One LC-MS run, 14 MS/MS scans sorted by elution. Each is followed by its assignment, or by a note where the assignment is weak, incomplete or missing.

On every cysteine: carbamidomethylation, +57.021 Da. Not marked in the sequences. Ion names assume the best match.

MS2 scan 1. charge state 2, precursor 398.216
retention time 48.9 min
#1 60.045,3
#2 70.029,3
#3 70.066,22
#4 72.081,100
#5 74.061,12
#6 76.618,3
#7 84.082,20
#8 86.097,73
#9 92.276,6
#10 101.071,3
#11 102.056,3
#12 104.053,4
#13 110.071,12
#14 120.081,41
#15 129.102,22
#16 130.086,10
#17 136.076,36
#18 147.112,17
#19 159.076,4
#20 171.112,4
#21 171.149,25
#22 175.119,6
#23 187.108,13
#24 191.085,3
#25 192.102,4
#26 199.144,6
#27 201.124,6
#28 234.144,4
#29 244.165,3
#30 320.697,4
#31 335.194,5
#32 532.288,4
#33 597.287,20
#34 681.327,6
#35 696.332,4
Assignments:
  147.112 y1+ +K
  234.144 y2+ +S
  335.194 y3+ +T
  597.287 y5+ +FD
  199.144 b2+ +VV
  129.102 y1-H2O+
  130.086 y1-NH3+
  171.149 a2+
  60.045 imm. S
  72.081 imm. V
  74.061 imm. T
  84.082 imm. K-NH3
  120.081 imm. F
First choice: VVFDTSK
Est. probability: 0.85

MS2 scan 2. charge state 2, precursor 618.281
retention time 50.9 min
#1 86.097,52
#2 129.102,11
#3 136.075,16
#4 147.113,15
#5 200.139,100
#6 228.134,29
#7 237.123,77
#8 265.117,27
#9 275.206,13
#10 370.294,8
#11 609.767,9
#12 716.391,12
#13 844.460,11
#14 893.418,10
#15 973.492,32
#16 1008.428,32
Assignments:
  147.113 y1+ +K
  275.206 y2+ +K
  893.418 y7+
  1008.428 y8+ +D
  228.134 b2+ +NI
  129.102 y1-H2O+
  200.139 a2+
  609.767 prec-NH3++
  86.097 imm. L/I
First choice: NIDLCDDDKK
Est. probability: 0.90

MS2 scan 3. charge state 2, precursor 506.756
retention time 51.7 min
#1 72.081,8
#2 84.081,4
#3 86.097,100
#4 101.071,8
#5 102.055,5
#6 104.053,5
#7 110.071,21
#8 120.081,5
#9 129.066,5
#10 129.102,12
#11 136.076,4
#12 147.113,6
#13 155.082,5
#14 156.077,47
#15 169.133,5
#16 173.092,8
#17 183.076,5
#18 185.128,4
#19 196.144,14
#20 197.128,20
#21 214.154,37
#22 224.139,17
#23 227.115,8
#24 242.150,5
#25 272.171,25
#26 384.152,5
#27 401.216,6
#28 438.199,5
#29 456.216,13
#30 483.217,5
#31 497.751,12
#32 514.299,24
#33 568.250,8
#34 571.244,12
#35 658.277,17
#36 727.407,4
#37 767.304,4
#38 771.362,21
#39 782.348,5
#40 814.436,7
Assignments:
  156.077 y1+ +H
  227.115 y2+ +A
  456.216 y5+ +ASA
  571.244 y6+ +D
  658.277 y7+ +S
  771.362 y8+ +L
  242.150 b2+ +QI
  224.139 b2-H2O+
  101.071 a1+
  214.154 a2+
  497.751 prec-H2O++
  86.097 imm. L/I
  110.071 imm. H
First choice: QILSDASAAH
Est. probability: 0.99

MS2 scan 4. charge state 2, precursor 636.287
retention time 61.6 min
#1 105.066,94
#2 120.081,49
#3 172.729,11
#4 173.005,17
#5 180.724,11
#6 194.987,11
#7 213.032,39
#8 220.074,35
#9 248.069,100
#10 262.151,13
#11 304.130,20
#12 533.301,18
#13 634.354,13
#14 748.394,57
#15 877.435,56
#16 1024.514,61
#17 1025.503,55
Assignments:
  262.151 y2+ +SR
  533.301 y5+ +GTI
  634.354 y6+ +T
  748.394 y7+ +N
  877.435 y8+ +E
  1024.514 y9+ +F
  248.069 b2+ +SC
  220.074 a2+
  120.081 imm. F
First choice: SCFENTGTISR
Est. probability: 0.99

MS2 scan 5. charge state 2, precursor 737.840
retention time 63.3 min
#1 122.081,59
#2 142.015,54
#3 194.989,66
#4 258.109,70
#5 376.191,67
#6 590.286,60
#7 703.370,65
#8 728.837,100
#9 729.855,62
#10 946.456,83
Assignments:
  376.191 y3+ +SNR
  590.286 y5+ +DV
  703.370 y6+ +L
  946.456 y8+ +NE
  258.109 b2+ +QE
  728.837 prec-H2O++
First choice: QEAAENELDVSNR
Est. probability: 0.90

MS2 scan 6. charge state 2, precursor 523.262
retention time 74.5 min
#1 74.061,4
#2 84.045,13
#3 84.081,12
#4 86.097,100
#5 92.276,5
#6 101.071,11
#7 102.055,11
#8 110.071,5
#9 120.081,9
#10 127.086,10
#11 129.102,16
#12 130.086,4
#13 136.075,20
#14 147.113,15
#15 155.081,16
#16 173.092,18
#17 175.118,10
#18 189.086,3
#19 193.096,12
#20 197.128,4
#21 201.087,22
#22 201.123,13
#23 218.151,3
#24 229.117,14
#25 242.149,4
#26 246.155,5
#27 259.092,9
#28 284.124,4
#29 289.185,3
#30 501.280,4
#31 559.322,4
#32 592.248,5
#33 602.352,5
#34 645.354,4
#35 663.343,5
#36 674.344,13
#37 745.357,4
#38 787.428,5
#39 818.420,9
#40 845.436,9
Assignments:
  175.118 y1+ +R
  246.155 y2+ +A
  559.322 y5+ +EAL
  674.344 y6+ +D
  787.428 y7+ +I
  259.092 b2+ +EE
  102.055 a1+
  84.045 imm. E-H2O
  86.097 imm. L/I
First choice: EEIDEALAR
Est. probability: 0.98

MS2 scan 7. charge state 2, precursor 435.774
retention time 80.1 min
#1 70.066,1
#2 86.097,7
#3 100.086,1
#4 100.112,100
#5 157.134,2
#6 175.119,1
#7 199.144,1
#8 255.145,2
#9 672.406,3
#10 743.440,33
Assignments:
  175.119 y1+ +R
  672.406 y6+
  199.144 b2+ +VV
  70.066 imm. P
  86.097 imm. L/I
First choice: VVTVPLSR
Est. probability: 0.90

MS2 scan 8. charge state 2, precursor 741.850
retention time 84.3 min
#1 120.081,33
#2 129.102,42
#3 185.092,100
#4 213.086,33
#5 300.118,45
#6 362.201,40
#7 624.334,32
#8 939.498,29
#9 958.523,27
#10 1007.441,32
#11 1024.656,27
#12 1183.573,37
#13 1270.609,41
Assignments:
  362.201 y3+ +TNK
  624.334 y5+ +YV
  939.498 y8+ +TIT
  1183.573 y10+ +DE
  1270.609 y11+ +S
  213.086 b2+ +DP
  300.118 b3+ +S
  129.102 y1-H2O+
  185.092 a2+
First choice: DPSDETITYVTNK
Est. probability: 0.90

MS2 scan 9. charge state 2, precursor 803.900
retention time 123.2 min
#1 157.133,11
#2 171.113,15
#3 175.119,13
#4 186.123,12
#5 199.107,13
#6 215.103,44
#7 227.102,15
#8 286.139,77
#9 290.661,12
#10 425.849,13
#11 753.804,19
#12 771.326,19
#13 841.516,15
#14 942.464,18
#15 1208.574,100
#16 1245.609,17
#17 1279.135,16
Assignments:
  175.119 y1+ +R
  1208.574 y10+
  215.103 b2+ +VD
  286.139 b3+ +A
  199.107 internal PE-CO
  227.102 internal PE
First choice: VDAIPEYSLDETVR
Est. probability: 0.90

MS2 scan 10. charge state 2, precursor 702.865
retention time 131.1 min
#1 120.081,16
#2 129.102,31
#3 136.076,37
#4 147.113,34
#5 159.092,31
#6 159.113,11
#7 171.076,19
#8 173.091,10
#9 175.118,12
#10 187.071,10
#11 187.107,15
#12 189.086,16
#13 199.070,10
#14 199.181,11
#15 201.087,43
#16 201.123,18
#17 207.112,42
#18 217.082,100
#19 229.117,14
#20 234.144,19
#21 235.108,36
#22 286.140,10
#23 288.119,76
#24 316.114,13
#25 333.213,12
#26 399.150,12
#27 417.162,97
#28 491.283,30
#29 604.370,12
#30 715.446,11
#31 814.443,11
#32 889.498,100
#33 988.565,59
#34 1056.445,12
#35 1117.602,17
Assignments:
  147.113 y1+ +K
  234.144 y2+ +S
  333.213 y3+ +V
  491.283 y5+ +SA
  604.370 y6+ +L
  889.498 y9+ +GEV
  988.565 y10+ +V
  1117.602 y11+ +E
  217.082 b2+ +TD
  288.119 b3+ +A
  417.162 b4+ +E
  129.102 y1-H2O+
  199.070 b2-H2O+
  399.150 b4-H2O+
  189.086 a2+
  159.113 internal VS-CO
  173.091 internal AE-CO
  187.071 internal DA
  187.107 internal VS
  201.087 internal AE
  201.123 internal LS
  229.117 internal EV
  286.140 internal EVG
  316.114 internal DAE
First choice: TDAEVGEVLSAVSK
Est. probability: 0.99

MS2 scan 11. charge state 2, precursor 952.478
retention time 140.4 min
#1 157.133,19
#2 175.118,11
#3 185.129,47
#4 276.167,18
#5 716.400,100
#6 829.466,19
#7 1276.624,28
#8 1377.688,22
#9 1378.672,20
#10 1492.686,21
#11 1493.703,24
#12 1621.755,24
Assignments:
  175.118 y1+ +R
  276.167 y2+ +T
  716.400 y6+
  829.466 y7+ +L
  1276.624 y11+
  1377.688 y12+ +T
  1492.686 y13+ +D
  185.129 b2+ +AI
  157.133 a2+
First choice: AIVGADTSDMNLPTLETR
Est. probability: 0.90

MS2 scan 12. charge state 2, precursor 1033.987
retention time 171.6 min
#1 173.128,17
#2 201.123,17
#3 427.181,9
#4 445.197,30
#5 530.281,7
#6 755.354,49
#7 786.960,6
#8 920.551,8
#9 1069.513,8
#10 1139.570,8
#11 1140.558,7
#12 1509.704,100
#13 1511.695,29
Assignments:
  1139.570 y10+
  1509.704 y14+
  755.354 y14++
  201.123 b2+ +SI
  445.197 b4+ +ED
  530.281 y4-NH3+
  427.181 b4-H2O+
  173.128 a2+
First choice: SIEDLPGSEAFDTASCIVR
Est. probability: 0.60

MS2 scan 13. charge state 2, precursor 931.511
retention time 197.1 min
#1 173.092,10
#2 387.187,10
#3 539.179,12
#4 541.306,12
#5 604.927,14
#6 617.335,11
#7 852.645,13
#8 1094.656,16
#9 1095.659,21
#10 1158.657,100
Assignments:
  1158.657 y10+
  173.092 b2+ +TA
  387.187 b4+ +VD
  1094.656 y10-CH4SO+
  1095.659 y10-CH4SO+ isotope
First choice: TAVDFGIPLLTNM(ox)NLVK
Est. probability: 0.60

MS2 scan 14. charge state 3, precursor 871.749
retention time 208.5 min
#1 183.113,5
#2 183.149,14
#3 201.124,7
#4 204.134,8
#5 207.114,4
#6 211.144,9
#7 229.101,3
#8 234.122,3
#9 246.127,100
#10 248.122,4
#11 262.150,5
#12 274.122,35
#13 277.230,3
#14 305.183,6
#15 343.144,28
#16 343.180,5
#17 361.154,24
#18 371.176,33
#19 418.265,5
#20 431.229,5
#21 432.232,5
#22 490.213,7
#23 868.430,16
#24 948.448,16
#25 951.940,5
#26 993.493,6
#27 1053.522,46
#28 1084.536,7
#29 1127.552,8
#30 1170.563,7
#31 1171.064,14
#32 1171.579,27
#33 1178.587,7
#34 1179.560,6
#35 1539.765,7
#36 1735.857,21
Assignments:
  204.134 y2+ +GK
  305.183 y3+ +T
  418.265 y4+ +L
  1735.857 y15+
  868.430 y15++
  948.448 y16++ +C
  1053.522 y18++ +PL
  1170.563 y20++ +SF
  274.122 b2+ +CI
  361.154 b3+ +S
  201.124 y4-NH3++
  343.144 b3-H2O+
  490.213 b4-H2O+
  246.127 a2+
  183.149 internal PL-CO
  211.144 internal PL
  371.176 internal PLC
  1171.064 y20++ isotope
First choice: CISFPLCPVGLDYDKWEDLTGK
Est. probability: 0.90

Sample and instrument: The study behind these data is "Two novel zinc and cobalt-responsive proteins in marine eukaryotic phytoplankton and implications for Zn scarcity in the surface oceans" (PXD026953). Sample conditions: organism: Thalassiosira pseudonana; strain: CCMP1335; material: whole cells; treatment: zinc added (no cobalt); time: log phase; medium: EDTA-buffered trace metal seawater medium. The sample was digested using trypsin. Instrument | Q Exactive.